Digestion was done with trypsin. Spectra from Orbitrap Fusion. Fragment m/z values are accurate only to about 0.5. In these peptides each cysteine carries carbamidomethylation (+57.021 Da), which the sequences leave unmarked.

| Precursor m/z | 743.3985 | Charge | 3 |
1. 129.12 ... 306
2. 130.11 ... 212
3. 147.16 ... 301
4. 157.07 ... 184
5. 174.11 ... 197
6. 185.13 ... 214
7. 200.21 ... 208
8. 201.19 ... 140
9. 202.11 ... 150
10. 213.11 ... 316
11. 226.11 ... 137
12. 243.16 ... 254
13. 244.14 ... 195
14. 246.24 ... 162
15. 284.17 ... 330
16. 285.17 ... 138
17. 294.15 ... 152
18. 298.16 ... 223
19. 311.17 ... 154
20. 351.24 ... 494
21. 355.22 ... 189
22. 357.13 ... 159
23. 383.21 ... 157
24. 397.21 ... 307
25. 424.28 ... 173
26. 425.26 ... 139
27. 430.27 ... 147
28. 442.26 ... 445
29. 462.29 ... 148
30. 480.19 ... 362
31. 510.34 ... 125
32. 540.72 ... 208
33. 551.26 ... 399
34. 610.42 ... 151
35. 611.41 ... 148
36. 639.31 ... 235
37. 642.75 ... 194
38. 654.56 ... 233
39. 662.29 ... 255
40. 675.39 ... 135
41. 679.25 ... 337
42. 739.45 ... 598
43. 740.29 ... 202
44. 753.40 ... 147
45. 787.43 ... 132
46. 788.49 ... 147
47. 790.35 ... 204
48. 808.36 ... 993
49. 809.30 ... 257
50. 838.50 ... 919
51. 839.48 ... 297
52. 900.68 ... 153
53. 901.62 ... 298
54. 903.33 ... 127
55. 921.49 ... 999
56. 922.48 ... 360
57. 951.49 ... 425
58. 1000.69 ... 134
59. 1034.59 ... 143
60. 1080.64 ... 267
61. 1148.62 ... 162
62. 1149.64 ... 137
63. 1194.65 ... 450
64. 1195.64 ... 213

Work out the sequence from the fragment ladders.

The neutral mass of the precursor (m/z 743.3985, 3+) is 2227.174 Da.

y fragments, read from the C-terminus, starting with one water and one proton (19.018):
y1 147.16: +128.14 = K/Q
y2 294.15: +146.99 = F
y3 351.24: +57.09 = G
y4 480.19: +128.95 = E
y5 551.26: +71.07 = A
y6 679.25: +127.99 = K/Q
y7 808.36: +129.11 = E
y8 921.49: +113.13 = L/I
y9 1034.59: +113.10 = L/I
y10 1148.62: +114.03 = N
MH+ minus the last y ion: 1079.56 = a gap, left open

b ladder as read from the N-terminus, with a proton (1.007) as the base:
b2 200.21: +199.20 = possibly A + K/Q
b4 442.26: +242.05 = possibly E + L/I, or K/Q + N
b6 610.42: +168.16 = possibly A + P
b7 739.45: +129.03 = E
b8 838.50: +99.05 = V
b9 951.49: +112.99 = L/I
b10 1080.64: +129.15 = E
b11 1194.65: +114.01 = N

That gives <199.20><242.05><168.16>EVLENLLE(K/Q)AEGF(K/Q); these steps do not settle the rest. L stands for leucine or isoleucine, which have the same mass.

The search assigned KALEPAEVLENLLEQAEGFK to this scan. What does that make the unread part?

199.20 = KA (calculated 199.132)
242.05 = LE (calculated 242.127)
168.16 = PA (calculated 168.090)
The whole peptide comes to 2227.174 Da, against 2227.174 measured.

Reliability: secure
Assigned peaks:
- y1-18, 129.12
- y1, 147.16
- b3^2+, 157.07
- b2, 200.21
- y2, 294.15
- y3, 351.24
- b4-18, 424.28
- b4, 442.26
- y4-18, 462.29
- y4, 480.19
- b10^2+, 540.72
- y5, 551.26
- b6, 610.42
- y11^2+, 639.31
- b12^2+, 654.56
- y6-17, 662.29
- y6, 679.25
- b7, 739.45
- b7 M+1, 740.29
- y7-18, 790.35
- y7, 808.36
- y7 M+1, 809.30
- b8, 838.50
- y8, 921.49
- y8 M+1, 922.48
- b9, 951.49
- y9, 1034.59
- b10, 1080.64
- y10, 1148.62
- y10 M+1, 1149.64
- b11, 1194.65
- b11 M+1, 1195.64